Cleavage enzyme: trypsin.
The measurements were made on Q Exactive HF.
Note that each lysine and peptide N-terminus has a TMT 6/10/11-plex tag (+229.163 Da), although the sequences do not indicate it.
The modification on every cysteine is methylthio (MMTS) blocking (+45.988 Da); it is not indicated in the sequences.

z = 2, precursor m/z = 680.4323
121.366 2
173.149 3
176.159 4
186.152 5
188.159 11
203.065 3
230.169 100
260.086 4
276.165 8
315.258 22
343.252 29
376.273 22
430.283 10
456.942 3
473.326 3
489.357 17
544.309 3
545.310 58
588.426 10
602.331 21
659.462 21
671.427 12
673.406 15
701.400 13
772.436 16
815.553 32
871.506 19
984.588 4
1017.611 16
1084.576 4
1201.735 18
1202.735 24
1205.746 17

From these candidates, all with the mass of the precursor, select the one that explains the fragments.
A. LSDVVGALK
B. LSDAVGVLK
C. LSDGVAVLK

Option C, LSDGVAVLK.

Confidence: 0.99
Peak assignments: 376.273: y1, 489.357: y2, 588.426: y3, 659.462: y4, 815.553: y6, 1017.611: y8, 343.252: b1, 430.283: b2, 545.310: b3, 602.331: b4, 701.400: b5, 772.436: b6, 871.506: b7, 984.588: b8, 315.258: a1, 673.406: a5, 671.427: p-H2O^2, 203.065: internal-SD, 260.086: internal-SDG, 230.169: tag ion